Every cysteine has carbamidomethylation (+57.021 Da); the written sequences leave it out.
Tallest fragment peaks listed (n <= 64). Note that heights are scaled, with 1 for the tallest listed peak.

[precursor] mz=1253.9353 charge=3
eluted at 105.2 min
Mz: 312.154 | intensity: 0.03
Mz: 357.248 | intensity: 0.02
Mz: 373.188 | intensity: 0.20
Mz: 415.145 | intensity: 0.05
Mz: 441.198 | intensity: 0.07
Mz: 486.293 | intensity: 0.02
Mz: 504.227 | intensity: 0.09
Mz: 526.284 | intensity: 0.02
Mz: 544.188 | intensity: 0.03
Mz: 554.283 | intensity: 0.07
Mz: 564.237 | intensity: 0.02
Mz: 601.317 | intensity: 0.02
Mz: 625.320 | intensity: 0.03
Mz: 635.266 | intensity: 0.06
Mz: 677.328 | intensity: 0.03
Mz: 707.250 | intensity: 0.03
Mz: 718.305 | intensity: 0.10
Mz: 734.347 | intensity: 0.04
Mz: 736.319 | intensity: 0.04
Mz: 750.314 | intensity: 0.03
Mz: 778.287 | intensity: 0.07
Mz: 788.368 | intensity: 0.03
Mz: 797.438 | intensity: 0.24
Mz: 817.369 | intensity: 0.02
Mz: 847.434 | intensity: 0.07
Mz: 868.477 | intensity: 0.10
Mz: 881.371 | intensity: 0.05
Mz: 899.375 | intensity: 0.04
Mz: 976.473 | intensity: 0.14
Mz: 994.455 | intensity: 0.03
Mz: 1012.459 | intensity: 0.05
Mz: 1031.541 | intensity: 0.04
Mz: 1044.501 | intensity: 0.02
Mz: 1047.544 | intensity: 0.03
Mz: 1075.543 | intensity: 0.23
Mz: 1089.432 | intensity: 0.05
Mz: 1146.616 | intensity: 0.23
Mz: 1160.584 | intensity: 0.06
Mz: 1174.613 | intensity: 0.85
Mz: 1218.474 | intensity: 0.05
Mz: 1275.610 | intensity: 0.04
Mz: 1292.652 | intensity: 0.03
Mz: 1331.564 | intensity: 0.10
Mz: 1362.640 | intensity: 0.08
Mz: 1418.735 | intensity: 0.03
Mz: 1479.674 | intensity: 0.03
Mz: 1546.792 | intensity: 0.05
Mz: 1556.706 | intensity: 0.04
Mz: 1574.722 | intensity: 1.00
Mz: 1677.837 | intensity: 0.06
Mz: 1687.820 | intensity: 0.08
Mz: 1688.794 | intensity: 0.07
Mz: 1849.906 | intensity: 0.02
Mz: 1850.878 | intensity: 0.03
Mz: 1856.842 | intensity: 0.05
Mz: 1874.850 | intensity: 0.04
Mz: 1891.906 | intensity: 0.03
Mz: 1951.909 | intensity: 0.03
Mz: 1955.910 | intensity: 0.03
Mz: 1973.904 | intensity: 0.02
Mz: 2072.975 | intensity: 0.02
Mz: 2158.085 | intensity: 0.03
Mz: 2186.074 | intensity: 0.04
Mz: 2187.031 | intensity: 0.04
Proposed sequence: YRDELGIEVVPFQMMTYLPDSDEYAPVDEIPK
Conf.: 99%
Theoretical neutral mass: 3758.7736 Da; Error: +2.8 ppm; Intensity explained: 81%; Cleavages seen: 23 of 31; Protein: Sulfate adenylyltransferase (MET3, A0A8S8ZFK8); Protein positions: 319-350; Protein's organism: Sordaria macrospora
Matched peaks:
Mz: 312.154 | intensity: 0.03 | id: int. PVD
Mz: 357.248 | intensity: 0.02 | id: y3
Mz: 373.188 | intensity: 0.20 | id: int. PFQ
Mz: 415.145 | intensity: 0.05 | id: int. PDSD
Mz: 441.198 | intensity: 0.07 | id: int. PVDE
Mz: 486.293 | intensity: 0.02 | id: y4
Mz: 504.227 | intensity: 0.09 | id: int. PFQM
Mz: 526.284 | intensity: 0.02 | id: ?
Mz: 544.188 | intensity: 0.03 | id: int. PDSDE
Mz: 554.283 | intensity: 0.07 | id: int. PVDEI
Mz: 564.237 | intensity: 0.02 | id: b4
Mz: 601.317 | intensity: 0.02 | id: y5
Mz: 625.320 | intensity: 0.03 | id: ?
Mz: 635.266 | intensity: 0.06 | id: int. PFQMM
Mz: 677.328 | intensity: 0.03 | id: b5
Mz: 707.250 | intensity: 0.03 | id: int. PDSDEY
Mz: 718.305 | intensity: 0.10 | id: ?
Mz: 734.347 | intensity: 0.04 | id: b6
Mz: 736.319 | intensity: 0.04 | id: int. PFQMMT
Mz: 750.314 | intensity: 0.03 | id: ?
Mz: 778.287 | intensity: 0.07 | id: ?
Mz: 788.368 | intensity: 0.03 | id: ?
Mz: 797.438 | intensity: 0.24 | id: y7
Mz: 817.369 | intensity: 0.02 | id: ?
Mz: 847.434 | intensity: 0.07 | id: b7
Mz: 868.477 | intensity: 0.10 | id: y8
Mz: 881.371 | intensity: 0.05 | id: ?
Mz: 899.375 | intensity: 0.04 | id: ?
Mz: 976.473 | intensity: 0.14 | id: b8
Mz: 994.455 | intensity: 0.03 | id: ?
Mz: 1012.459 | intensity: 0.05 | id: ?
Mz: 1031.541 | intensity: 0.04 | id: y9
Mz: 1044.501 | intensity: 0.02 | id: ?
Mz: 1047.544 | intensity: 0.03 | id: a9
Mz: 1075.543 | intensity: 0.23 | id: b9
Mz: 1089.432 | intensity: 0.05 | id: ?
Mz: 1146.616 | intensity: 0.23 | id: a10
Mz: 1160.584 | intensity: 0.06 | id: y10
Mz: 1174.613 | intensity: 0.85 | id: b10
Mz: 1218.474 | intensity: 0.05 | id: ?
Mz: 1275.610 | intensity: 0.04 | id: y11
Mz: 1292.652 | intensity: 0.03 | id: ?
Mz: 1331.564 | intensity: 0.10 | id: ?
Mz: 1362.640 | intensity: 0.08 | id: y12
Mz: 1418.735 | intensity: 0.03 | id: b12
Mz: 1479.674 | intensity: 0.03 | id: ?
Mz: 1546.792 | intensity: 0.05 | id: b13
Mz: 1556.706 | intensity: 0.04 | id: y14-H2O
Mz: 1574.722 | intensity: 1.00 | id: y14
Mz: 1677.837 | intensity: 0.06 | id: b14
Mz: 1687.820 | intensity: 0.08 | id: y15
Mz: 1688.794 | intensity: 0.07 | id: ?
Mz: 1849.906 | intensity: 0.02 | id: ?
Mz: 1850.878 | intensity: 0.03 | id: y16
Mz: 1856.842 | intensity: 0.05 | id: ?
Mz: 1874.850 | intensity: 0.04 | id: ?
Mz: 1891.906 | intensity: 0.03 | id: b16-H2O
Mz: 1951.909 | intensity: 0.03 | id: y17
Mz: 1955.910 | intensity: 0.03 | id: ?
Mz: 1973.904 | intensity: 0.02 | id: ?
Mz: 2072.975 | intensity: 0.02 | id: b17
Mz: 2158.085 | intensity: 0.03 | id: a18
Mz: 2186.074 | intensity: 0.04 | id: b18
Mz: 2187.031 | intensity: 0.04 | id: ?

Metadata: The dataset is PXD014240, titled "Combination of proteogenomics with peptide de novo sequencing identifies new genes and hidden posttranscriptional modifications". This sample is of Sordaria macrospora origin. The sample: strain: R19027 (wild type); genotype: wild type; genome: PRJNA391581; material: mycelium; time: 7 days; medium: BMM liquid medium; method: trypsin digestion, pH 8. Peptides were produced with trypsin as the protease.